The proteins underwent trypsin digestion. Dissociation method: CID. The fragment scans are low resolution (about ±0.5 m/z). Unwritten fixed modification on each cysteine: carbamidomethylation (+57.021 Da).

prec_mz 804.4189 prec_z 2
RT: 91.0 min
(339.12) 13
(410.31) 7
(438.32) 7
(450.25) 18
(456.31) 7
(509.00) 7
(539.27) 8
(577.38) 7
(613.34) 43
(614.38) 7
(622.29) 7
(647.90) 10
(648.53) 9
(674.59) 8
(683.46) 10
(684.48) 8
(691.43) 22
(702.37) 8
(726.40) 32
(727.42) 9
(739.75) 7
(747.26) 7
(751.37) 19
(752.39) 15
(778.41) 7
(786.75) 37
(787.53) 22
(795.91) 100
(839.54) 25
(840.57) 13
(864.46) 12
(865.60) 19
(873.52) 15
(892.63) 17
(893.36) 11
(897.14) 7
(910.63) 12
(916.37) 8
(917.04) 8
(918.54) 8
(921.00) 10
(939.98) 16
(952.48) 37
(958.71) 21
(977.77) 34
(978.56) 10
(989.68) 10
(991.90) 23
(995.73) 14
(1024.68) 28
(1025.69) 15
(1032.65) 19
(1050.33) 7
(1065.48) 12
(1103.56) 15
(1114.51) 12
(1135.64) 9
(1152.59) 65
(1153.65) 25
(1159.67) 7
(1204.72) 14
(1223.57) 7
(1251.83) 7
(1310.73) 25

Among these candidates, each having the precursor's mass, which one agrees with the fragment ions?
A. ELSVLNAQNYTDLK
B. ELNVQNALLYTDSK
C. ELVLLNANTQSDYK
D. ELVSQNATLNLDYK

Candidate B, ELNVQNALLYTDSK.

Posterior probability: 99%
Ion assignments:
y4: 450.25
y5: 613.34
y6: 726.40
y7: 839.54
y8: 910.63
y9: 1024.68
y10: 1152.59
y11: 1251.83
y12^2: 683.46
b4: 456.31
b9: 995.73
y10-NH3: 1135.64
b3-H2O: 339.12
b4-H2O: 438.32
b7-H2O: 751.37
b8-H2O: 864.46
precursor-H2O^2: 795.91
y5 isotope: 614.38
y6 isotope: 727.42
y7 isotope: 840.57
y9 isotope: 1025.69
y10 isotope: 1153.65